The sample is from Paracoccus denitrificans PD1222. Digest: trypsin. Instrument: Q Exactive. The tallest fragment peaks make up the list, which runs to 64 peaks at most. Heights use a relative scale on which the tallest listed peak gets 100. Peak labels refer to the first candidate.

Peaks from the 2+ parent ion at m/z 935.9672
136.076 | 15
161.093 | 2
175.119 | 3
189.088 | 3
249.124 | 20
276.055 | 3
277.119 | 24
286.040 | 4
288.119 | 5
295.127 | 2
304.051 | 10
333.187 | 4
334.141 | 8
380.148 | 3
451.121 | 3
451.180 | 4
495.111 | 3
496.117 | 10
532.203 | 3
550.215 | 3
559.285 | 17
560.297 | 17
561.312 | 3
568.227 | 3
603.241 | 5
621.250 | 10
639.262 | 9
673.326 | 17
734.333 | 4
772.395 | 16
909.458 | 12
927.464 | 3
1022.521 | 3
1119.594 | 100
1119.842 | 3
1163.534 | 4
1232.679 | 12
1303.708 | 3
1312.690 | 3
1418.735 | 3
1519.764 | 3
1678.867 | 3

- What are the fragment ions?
  1119.594 -> y10; 560.297 -> y10^2+; 559.285 -> y5; 673.326 -> y6; 772.395 -> y7; 136.076 -> imm Y; 1232.679 -> y11; 909.458 -> y8; 621.250 -> b6-H2O; 639.262 -> b6; 334.141 -> b3-H2O; 288.119 -> int TDA; 451.180 -> int YTDA; 333.187 -> y3; 734.333 -> b7-H2O; 1303.708 -> y12; 561.312 -> int PLHVN; 1418.735 -> y13; 550.215 -> b5-H2O; 380.148 -> int YTD; 175.119 -> y1; 568.227 -> b5; 1519.764 -> y14; 927.464 -> parent-NH3^2+; 1022.521 -> y9; 189.088 -> b2; 161.093 -> a2

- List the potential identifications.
  STYTDALPLHVNPETGR
ID confidence: confident
Lower-ranked matches: none